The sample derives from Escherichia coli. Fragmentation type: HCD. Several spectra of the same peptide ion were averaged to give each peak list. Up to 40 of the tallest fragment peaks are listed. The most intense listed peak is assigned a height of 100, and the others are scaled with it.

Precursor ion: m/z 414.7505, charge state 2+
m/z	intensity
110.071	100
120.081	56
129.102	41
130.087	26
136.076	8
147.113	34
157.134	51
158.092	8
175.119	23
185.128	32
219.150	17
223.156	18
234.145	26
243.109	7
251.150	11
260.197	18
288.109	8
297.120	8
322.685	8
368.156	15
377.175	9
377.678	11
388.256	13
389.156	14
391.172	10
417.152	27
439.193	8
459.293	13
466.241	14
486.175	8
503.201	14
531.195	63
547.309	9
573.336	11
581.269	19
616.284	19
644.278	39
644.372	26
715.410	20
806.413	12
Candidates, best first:
1. LAANAGALK (firm)
Modifications: none | Molecular formula: C36H65N11O11 | Cleavages seen: 7 of 8 | Protein match: PTS system galactitol-specific EIIC component (gatC, P69831) | Protein positions: 381-389
Peak identities: y1 at 147.11, y2 at 260.20, y4 at 388.26, y5 at 459.29, y6 at 573.34, y7 at 644.37, y8 at 715.41, b2 at 185.13, y1-H2O at 129.10, y1-NH3 at 130.09, a2 at 157.13, internal NAG at 243.11